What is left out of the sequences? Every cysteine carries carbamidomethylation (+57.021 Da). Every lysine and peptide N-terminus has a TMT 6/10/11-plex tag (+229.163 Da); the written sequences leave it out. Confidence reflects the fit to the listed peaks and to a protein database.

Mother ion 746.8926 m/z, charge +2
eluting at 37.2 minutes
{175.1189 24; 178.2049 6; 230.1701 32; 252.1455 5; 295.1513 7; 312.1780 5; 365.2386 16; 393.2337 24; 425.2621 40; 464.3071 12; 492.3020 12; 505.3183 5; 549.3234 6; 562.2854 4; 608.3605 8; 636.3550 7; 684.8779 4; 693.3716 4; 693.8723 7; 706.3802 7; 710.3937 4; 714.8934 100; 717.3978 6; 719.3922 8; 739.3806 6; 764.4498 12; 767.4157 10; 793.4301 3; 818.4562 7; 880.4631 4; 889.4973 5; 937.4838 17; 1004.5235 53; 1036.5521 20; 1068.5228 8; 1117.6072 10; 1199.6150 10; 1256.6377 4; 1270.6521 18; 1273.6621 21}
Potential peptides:
* YVGSM(ox)VADIHR	secure
Mods: oxidation on M5
Formula: C62[13C]4H106N17[15N]O19S
Theoretical neutral mass: 1491.7707 Da
Precursor error: -0.0 ppm
Matched intensity: 78%
Backbone bonds with an ion: 8 of 10
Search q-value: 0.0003
Species: Mus musculus
Annotation:
m/z 175.1189: y1+
m/z 230.1701: whole tag
m/z 295.1513: y2-NH3+
m/z 312.1780: y2+
m/z 365.2386: a1+
m/z 393.2337: b1+
m/z 425.2621: y3+
m/z 464.3071: a2+
m/z 492.3020: b2+
m/z 549.3234: b3+
m/z 608.3605: a4+
m/z 636.3550: b4+
m/z 693.3716: y6-NH3+
m/z 710.3937: y6+
m/z 714.8934: precursor-CH4SO++
m/z 719.3922: b5-CH4SO+
m/z 793.4301: y7-CH4SO+
m/z 818.4562: b6-CH4SO+
m/z 880.4631: y8-CH4SO+
m/z 889.4973: b7-CH4SO+
m/z 937.4838: y9-CH4SO+
m/z 1004.5235: b8-CH4SO+
m/z 1036.5521: y10-CH4SO+
m/z 1068.5228: b8+
m/z 1117.6072: b9-CH4SO+

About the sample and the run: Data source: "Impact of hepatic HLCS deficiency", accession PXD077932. Taxonomy: Mus musculus. Cleavage enzyme: trypsin. Which instrument and fragmentation? Orbitrap Fusion Lumos and HCD.